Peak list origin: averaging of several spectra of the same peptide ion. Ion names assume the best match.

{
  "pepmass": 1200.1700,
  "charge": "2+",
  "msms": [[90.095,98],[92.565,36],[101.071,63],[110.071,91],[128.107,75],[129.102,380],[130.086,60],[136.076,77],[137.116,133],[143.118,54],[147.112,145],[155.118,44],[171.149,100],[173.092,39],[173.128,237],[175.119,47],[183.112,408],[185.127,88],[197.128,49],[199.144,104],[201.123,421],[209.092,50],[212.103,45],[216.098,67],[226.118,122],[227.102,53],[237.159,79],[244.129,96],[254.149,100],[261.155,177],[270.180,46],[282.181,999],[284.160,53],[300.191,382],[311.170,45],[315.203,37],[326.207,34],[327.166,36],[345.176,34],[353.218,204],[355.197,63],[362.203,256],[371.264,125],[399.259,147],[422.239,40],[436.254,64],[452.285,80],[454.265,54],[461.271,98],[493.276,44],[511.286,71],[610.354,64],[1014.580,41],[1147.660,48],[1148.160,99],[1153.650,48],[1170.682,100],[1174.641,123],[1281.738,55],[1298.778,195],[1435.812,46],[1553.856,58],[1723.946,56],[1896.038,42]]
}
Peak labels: 147.112 y1; 261.155 y2; 362.203 y3; 461.271 y4; 1014.580 y9; 1170.682 y10; 1298.778 y11; 201.123 b2; 300.191 b3; 399.259 b4; 129.102 y1-H2O; 130.086 y1-NH3; 244.129 y2-NH3; 345.176 y3-NH3; 1153.650 y10-NH3; 183.112 b2-H2O; 282.181 b3-H2O; 452.285 b5-H2O; 610.354 b7-H2O; 173.128 a2; 371.264 a4; 171.149 int VV-CO; 173.092 int AT; 199.144 int VV; 209.092 int PE-H2O; 216.098 int TN; 227.102 int PE; 270.180 int VVA
Top candidate: VTVVATGIGM(cam)DKRPEITLVTNK, moderate; VTVVATGIGMD(cam)KRPEITLVTNK, very low
The site of the modification is ambiguous.
From protein: Cell division protein FtsZ (ftsZ, P0A9A6) | Species: Escherichia coli

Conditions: Sample: Escherichia coli. Fragmentation used: HCD.